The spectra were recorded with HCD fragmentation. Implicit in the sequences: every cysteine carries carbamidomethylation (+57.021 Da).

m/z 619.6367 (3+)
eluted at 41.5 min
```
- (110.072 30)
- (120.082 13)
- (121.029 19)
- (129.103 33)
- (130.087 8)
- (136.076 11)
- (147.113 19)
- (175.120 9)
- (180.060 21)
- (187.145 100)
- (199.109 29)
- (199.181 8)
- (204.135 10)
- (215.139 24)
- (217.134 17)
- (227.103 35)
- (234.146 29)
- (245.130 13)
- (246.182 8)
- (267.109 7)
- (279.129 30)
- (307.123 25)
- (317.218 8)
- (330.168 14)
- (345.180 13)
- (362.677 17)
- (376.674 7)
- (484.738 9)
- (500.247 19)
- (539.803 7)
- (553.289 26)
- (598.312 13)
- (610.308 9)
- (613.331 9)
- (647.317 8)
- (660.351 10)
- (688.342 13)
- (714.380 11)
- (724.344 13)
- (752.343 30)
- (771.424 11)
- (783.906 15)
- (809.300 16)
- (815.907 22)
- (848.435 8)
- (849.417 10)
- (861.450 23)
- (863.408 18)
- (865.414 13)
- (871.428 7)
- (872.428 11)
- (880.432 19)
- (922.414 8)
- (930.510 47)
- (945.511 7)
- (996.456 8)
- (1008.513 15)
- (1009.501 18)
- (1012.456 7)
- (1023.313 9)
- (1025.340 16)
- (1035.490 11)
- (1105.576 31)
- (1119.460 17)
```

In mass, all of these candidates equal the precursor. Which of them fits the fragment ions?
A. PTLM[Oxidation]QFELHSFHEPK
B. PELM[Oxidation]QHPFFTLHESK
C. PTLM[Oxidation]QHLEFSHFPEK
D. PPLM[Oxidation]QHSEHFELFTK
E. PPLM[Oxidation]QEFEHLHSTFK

Answer: B
Matched b and y ion counts: 4 for A, 15 for B, 5 for C, 2 for D and 2 for E.

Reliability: very high, 99%
Ions assigned: {"110.07": "imm H", "120.08": "imm F", "129.10": "y1-H2O", "130.09": "y1-NH3", "147.11": "y1", "199.11": "a2", "227.10": "b2", "234.15": "y2", "345.18": "y3-H2O", "376.67": "b6 2+", "500.25": "y4", "553.29": "y9 2+", "598.31": "parent-CH4SO 3+", "613.33": "y5", "688.34": "b6-CH4SO", "714.38": "y6", "724.34": "a6", "752.34": "b6", "783.91": "y13-CH4SO 2+", "815.91": "y13 2+", "848.44": "y14-CH4SO 2+", "861.45": "y7", "871.43": "y14-H2O 2+", "880.43": "y14 2+", "996.46": "b8", "1008.51": "y8", "1105.58": "y9"}